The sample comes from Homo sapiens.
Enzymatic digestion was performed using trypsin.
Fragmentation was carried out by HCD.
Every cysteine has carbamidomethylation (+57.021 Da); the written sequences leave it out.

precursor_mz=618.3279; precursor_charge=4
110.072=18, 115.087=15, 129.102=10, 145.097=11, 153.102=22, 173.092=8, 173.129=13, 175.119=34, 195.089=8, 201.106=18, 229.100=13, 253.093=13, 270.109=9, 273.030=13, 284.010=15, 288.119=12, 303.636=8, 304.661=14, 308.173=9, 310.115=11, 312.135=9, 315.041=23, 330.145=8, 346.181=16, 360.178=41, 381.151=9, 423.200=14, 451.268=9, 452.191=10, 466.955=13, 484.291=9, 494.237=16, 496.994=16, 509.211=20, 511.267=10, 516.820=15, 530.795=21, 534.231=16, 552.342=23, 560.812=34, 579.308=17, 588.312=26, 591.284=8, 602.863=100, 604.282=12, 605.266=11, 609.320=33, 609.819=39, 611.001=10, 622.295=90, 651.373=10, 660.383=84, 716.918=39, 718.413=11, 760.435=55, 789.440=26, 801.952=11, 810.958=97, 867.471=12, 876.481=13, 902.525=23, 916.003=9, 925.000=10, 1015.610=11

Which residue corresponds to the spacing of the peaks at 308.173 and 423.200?
Between the peaks lies a gap of 115.027, matching aspartate (D), for which the residue mass is 115.027.

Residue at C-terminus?
R, arginine.

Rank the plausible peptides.
* LGHDAQPMTSLDTAILAQRYLR: very strong, 99%

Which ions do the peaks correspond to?
imm(H): 110.07
int TA-28: 145.10
b2-18: 153.10
int TA: 173.09
y1: 175.12
int GH: 195.09
int PM-28: 201.11
int PM: 229.10
int HD: 253.09
int DTA-18: 270.11
int DTA: 288.12
b3: 308.17
int GHD: 310.12
b7^2+: 360.18
int GHDA: 381.15
b4: 423.20
y3: 451.27
int HDAQ: 452.19
b5: 494.24
y8^2+: 516.82
y9^2+: 552.34
y10^2+: 602.86
b6-18: 604.28
b6-17: 605.27
b6: 622.30
y11-18^2+: 651.37
y11^2+: 660.38
y12^2+: 716.92
y13^2+: 760.44
y6-17: 789.44
y14-18^2+: 801.95
y14^2+: 810.96
y15-18^2+: 867.47
y15^2+: 876.48
y7-17: 902.53
y16-18^2+: 916.00
y16^2+: 925.00
y8-17: 1015.61

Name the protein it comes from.
Serine/threonine-protein kinase 40 (STK40, Q8N2I9), residues 413 to 434.

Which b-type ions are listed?
b3, b4, b5, b6 and b7.

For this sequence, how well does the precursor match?
Expected m/z 618.3272; deviation +1.1 ppm.